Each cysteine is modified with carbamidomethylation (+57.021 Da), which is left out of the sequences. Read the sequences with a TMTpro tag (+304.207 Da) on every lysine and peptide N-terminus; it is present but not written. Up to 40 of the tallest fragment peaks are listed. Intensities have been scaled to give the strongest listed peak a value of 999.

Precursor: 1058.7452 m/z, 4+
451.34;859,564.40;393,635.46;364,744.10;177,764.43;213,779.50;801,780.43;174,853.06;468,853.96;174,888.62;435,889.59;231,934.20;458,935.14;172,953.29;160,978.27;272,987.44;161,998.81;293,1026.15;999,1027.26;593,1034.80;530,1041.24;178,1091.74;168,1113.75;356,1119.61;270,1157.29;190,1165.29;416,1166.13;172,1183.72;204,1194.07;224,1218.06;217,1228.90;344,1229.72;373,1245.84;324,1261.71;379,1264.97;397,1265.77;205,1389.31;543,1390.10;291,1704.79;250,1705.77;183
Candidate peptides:
1. GAGCSSEQFEEAFAQFDAEGDGTVDAENMLEALK (0.90)
Calculated monoisotopic mass: 4230.9495 Da | Mass error: +0.5 ppm | Share of listed intensity explained: 57% | Cleavages seen: 12 of 33 | Protein: Zinc finger ZZ-type and EF-hand domain-containing protein 1 (ZZEF1, O43149) | Residues: 108-141 | Protein's organism: Homo sapiens | Neutral mass: 4230.952 Da | Residues whose order the peaks leave open: G1-E11, D17-A18, G20-L30
Fragment assignments:
451.34;859 (y1),564.40;393 (y2),635.46;364 (y3),744.10;177 (b11²⁺),764.43;213 (y4),779.50;801 (b12²⁺),780.43;174 (none),853.06;468 (b13²⁺),853.96;174 (none),888.62;435 (b14²⁺),889.59;231 (none),934.20;458 (y15²⁺),935.14;172 (none),953.29;160 (none),978.27;272 (none),987.44;161 (none),998.81;293 (y16²⁺),1026.15;999 (b16²⁺),1027.26;593 (none),1034.80;530 (none),1041.24;178 (none),1091.74;168 (y18²⁺),1113.75;356 (none),1119.61;270 (none),1157.29;190 (none),1165.29;416 (y19²⁺),1166.13;172 (none),1183.72;204 (b19²⁺),1194.07;224 (none),1218.06;217 (none),1228.90;344 (y20²⁺),1229.72;373 (none),1245.84;324 (none),1261.71;379 (none),1264.97;397 (y21²⁺),1265.77;205 (none),1389.31;543 (b24-H2O²⁺),1390.10;291 (none),1704.79;250 (b13 or y28²⁺),1705.77;183 (none)

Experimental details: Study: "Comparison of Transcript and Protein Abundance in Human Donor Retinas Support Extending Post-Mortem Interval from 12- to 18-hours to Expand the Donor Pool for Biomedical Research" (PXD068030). The origin of the sample is Homo sapiens. Proteins were cut into peptides with trypsin. Tandem mass spectra were obtained on Orbitrap Eclipse by means of CID fragmentation. Low-resolution MS/MS; allow 0.5 m/z on fragment masses.